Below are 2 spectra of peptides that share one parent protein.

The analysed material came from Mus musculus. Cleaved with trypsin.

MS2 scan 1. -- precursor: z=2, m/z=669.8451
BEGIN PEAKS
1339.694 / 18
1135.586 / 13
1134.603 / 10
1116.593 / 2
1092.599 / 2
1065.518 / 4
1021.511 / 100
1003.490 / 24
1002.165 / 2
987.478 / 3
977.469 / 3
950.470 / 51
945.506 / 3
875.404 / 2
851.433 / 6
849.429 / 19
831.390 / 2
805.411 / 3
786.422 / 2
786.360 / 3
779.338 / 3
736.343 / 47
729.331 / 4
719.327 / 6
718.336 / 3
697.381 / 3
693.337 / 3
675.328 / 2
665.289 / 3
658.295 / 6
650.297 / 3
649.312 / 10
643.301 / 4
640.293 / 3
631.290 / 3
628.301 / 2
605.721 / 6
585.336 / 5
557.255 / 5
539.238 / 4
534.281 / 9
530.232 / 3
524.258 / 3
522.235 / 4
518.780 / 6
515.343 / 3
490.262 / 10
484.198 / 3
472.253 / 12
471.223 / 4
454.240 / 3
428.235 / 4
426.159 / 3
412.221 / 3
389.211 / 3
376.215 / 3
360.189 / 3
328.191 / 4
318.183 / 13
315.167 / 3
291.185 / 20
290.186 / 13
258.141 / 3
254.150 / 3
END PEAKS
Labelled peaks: 376.215 y3; 534.281 y5; 649.312 y6; 736.343 y7; 849.429 y8; 950.470 y9; 1021.511 y10; 1134.603 y11; 318.183 b2; 389.211 b3; 490.262 b4; 805.411 b7; 258.141 y2-NH3; 631.290 y6-H2O; 718.336 y7-H2O; 719.327 y7-NH3; 1003.490 y10-H2O; 1116.593 y11-H2O; 472.253 b4-H2O; 585.336 b5-H2O; 290.186 a2
Proposed peptide: (cam)-FLATISDSATQK (0.85)

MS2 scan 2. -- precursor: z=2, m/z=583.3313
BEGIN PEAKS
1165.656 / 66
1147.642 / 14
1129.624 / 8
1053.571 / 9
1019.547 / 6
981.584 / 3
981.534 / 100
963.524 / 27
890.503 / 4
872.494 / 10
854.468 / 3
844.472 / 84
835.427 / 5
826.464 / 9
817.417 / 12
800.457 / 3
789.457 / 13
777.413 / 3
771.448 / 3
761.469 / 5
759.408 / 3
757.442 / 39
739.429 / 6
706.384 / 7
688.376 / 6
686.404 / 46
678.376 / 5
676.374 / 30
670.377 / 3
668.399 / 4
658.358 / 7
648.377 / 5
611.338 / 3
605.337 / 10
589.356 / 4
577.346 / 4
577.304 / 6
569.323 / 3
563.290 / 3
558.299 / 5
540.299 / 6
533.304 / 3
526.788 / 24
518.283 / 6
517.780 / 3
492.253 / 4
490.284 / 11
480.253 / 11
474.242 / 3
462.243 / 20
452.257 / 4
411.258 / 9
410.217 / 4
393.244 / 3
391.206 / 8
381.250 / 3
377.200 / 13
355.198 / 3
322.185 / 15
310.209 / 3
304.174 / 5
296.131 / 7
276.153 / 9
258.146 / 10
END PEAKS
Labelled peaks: 276.153 y2; 377.200 y3; 490.284 y4; 589.356 y5; 686.404 y6; 757.442 y7; 844.472 y8; 981.534 y9; 526.788 y10 2+; 322.185 b3; 480.253 b5; 577.304 b6; 676.374 b7; 789.457 b8; 890.503 b9; 1019.547 b10; 258.146 y2-H2O; 668.399 y6-H2O; 739.429 y7-H2O; 826.464 y8-H2O; 963.524 y9-H2O; 517.780 y10-H2O 2+; 304.174 b3-H2O; 391.206 b4-H2O; 462.243 b5-H2O; 658.358 b7-H2O; 771.448 b8-H2O; 872.494 b9-H2O; 452.257 a5; 648.377 a7; 1165.656 prec; 296.131 AHS internal; 310.209 PVL internal; 355.198 SAPV internal; 381.250 APVL internal; 411.258 PVLT internal; 540.299 PVLTE internal
Proposed peptide: LAHSAPVLTEK (0.99)

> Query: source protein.
Cilia- and flagella-associated protein 251 (Cfap251, E9Q743).

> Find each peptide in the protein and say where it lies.
FLATISDSATQK (509-520), LAHSAPVLTEK (579-589).

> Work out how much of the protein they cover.
Out of 1299 residues, 23; that is 2%.